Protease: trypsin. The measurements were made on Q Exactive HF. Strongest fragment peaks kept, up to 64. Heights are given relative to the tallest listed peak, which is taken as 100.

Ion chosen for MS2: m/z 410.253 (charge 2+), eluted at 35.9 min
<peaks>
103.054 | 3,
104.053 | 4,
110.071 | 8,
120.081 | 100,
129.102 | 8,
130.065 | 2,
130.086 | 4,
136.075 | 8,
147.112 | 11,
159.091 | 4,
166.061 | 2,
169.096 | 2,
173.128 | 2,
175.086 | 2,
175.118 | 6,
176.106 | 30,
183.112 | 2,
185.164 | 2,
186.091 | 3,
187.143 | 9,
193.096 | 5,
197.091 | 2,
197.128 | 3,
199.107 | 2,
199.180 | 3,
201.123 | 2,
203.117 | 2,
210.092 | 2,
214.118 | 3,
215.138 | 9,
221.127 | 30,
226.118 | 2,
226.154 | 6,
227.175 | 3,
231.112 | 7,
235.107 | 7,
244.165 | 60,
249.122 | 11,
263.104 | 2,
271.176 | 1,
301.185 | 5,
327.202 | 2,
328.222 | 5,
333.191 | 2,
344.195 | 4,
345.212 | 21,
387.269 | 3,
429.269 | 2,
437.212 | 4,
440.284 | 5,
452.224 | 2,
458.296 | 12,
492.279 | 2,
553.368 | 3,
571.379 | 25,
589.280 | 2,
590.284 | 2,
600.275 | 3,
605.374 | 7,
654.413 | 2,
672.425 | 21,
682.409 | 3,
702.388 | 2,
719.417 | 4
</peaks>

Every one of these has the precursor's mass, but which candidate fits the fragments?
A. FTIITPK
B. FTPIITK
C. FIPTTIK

Which one? A, FTIITPK. b and y ions matched in the spectrum: 7 for A, 4 for B and 2 for C.

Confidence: 99%
Matched peaks:
ion	m/z
imm. F	120.08
y1-H2O	129.10
y1-NH3	130.09
y1	147.11
int. TI-CO	187.14
int. TI-H2O	197.13
int. TP	199.11
int. II-CO	199.18
int. TI	215.14
a2	221.13
y2-H2O	226.15
int. II	227.18
b2-H2O	231.11
y2	244.17
b2	249.12
y3-H2O	327.20
int. TII	328.22
b3-H2O	344.20
y3	345.21
int. TIIT	429.27
y4-H2O	440.28
y4	458.30
y5-H2O	553.37
y5	571.38
y6-H2O	654.41
y6	672.43